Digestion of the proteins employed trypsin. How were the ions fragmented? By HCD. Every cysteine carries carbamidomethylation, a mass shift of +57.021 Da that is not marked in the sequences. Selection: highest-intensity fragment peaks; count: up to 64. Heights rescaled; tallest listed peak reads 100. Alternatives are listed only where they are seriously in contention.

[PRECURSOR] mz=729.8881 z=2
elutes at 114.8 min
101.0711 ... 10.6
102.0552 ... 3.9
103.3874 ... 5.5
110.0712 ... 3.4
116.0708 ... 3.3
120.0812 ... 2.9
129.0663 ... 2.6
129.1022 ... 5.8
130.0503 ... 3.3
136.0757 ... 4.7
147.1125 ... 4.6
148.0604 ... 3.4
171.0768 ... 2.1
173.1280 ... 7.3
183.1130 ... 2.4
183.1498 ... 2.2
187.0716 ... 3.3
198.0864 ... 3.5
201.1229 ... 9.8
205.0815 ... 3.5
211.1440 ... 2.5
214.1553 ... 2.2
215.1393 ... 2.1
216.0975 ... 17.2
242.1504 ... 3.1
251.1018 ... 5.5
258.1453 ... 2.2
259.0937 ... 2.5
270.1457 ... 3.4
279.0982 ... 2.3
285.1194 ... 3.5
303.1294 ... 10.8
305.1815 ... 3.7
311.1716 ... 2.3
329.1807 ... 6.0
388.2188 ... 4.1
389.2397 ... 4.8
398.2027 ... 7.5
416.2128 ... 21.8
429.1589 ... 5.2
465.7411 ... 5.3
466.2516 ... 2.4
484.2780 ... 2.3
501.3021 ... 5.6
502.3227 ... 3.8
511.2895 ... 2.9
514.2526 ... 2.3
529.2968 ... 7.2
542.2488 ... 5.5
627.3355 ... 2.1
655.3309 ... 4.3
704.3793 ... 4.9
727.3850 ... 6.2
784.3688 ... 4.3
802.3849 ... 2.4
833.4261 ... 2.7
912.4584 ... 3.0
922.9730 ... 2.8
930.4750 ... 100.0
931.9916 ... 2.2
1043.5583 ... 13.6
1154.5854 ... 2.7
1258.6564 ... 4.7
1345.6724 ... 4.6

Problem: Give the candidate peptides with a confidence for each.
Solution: {"ISSQLPESDILEK": "high"}

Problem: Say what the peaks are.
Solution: 101.07 is imm Q, 102.06 is imm E, 129.10 is y1-H2O, 147.11 is y1, 173.13 is a2, 183.11 is b2-H2O, 183.15 is internal LP-CO, 198.09 is internal SQ-H2O, 201.12 is b2, 211.14 is internal LP, 214.16 is internal QL-CO, 216.10 is internal SQ, 242.15 is internal QL, 258.15 is y2-H2O, 270.15 is b3-H2O, 285.12 is internal SSQ-H2O, 303.13 is internal SSQ, 311.17 is internal SQL-H2O, 329.18 is internal SQL, 388.22 is a4, 389.24 is y3, 398.20 is b4-H2O, 416.21 is b4, 429.16 is internal PESD, 465.74 is y8(2+), 501.30 is a5, 502.32 is y4, 511.29 is b5-H2O, 529.30 is b5, 655.33 is internal PESDIL, 704.38 is y6, 833.43 is y7, 912.46 is y8-H2O, 930.48 is y8, 1043.56 is y9, 1154.59 is y10-NH3, 1258.66 is y11, 1345.67 is y12